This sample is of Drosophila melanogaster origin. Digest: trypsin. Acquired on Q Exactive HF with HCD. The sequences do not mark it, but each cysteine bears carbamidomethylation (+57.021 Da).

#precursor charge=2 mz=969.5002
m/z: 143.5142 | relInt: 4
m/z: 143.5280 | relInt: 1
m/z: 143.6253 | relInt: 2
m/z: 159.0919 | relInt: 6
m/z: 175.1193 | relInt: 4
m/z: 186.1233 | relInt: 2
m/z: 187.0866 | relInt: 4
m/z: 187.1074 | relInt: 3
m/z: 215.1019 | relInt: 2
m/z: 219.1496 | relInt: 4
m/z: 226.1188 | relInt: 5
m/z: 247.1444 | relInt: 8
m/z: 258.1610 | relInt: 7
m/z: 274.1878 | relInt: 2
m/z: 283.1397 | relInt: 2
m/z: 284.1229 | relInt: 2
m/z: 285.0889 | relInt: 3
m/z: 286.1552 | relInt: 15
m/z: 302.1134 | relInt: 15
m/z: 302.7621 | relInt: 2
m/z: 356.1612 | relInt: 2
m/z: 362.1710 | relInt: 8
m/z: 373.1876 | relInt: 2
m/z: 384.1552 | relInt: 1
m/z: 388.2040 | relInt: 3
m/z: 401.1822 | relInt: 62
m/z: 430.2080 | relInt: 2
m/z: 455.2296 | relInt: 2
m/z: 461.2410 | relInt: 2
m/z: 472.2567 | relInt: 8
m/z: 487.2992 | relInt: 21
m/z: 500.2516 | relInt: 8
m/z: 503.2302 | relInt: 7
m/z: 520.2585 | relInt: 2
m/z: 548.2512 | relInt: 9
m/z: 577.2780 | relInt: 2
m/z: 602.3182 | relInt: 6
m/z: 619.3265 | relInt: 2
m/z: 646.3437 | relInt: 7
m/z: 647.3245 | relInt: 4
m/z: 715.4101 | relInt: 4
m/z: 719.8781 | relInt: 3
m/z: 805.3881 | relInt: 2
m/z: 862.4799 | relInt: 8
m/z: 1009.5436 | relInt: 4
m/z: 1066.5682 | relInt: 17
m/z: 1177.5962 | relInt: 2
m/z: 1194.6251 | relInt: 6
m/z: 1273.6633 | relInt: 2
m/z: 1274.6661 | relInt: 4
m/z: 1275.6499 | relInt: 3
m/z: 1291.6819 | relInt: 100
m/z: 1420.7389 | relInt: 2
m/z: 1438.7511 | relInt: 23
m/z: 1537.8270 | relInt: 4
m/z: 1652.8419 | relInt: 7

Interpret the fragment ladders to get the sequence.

For the precursor at m/z 969.5002 in charge state 2+, the neutral mass is 1936.986 Da.

Beginning at water plus a proton (19.018), read the y ions from the C-terminus:
y1 175.1193: +156.1015 = R
y2 274.1878: +99.0685 = V
y4 487.2992: +213.1114 = possibly G + R, or N + V (order not shown)
y6 715.4101: +228.1109 = possibly D + L/I, or E + V, or M + P (order not shown)
y7 862.4799: +147.0698 = F
y8 1009.5436: +147.0637 = F
y9 1066.5682: +57.0246 = G
y10 1194.6251: +128.0569 = Q
y11 1291.6819: +97.0568 = P
y12 1438.7511: +147.0692 = F
y13 1537.8270: +99.0759 = V
y14 1652.8419: +115.0149 = D
Between the last y ion and the whole peptide (MH+): 285.15 = possibly E + R, or V + W (order not shown)

We read the b series from the N-terminus, starting from a proton (1.007):
b2 286.1552: +285.1479 = possibly E + R, or V + W (order not shown)
b3 401.1822: +115.0270 = D
b4 500.2516: +99.0694 = V
b5 647.3245: +147.0729 = F

Putting the steps together: [285.1479]DVFPQGFF[228.1109][213.1114]VR. This is not a full sequence.

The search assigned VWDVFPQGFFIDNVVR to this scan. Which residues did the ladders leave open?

285.1479: VW, 285.148 by calculation
228.1109: ID, 228.111 by calculation
213.1114: NV, 213.111 by calculation
Calculated mass 1936.984 Da; observed 1936.986 Da.

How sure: 99%
What each peak is: imm. W at 159.0919; y1 at 175.1193; internal DV-CO at 187.1074; internal DV at 215.1019; internal VF-CO at 219.1496; internal PQ at 226.1188; internal VF at 247.1444; a2 at 258.1610; y2 at 274.1878; internal PQG at 283.1397; b2 at 286.1552; internal WD at 302.1134; internal DVF at 362.1710; a3 at 373.1876; b3 at 401.1822; internal FPQG at 430.2080; a4 at 472.2567; y4 at 487.2992; b4 at 500.2516; internal WDVF at 548.2512; internal PQGFF at 577.2780; a5 at 619.3265; y11²⁺ at 646.3437; b5 at 647.3245; y6 at 715.4101; y12²⁺ at 719.8781; y7 at 862.4799; y8 at 1009.5436; y9 at 1066.5682; y10-NH3 at 1177.5962; y10 at 1194.6251; y11-H2O at 1273.6633; y11 at 1291.6819; y12-H2O at 1420.7389; y12 at 1438.7511; y13 at 1537.8270; y14 at 1652.8419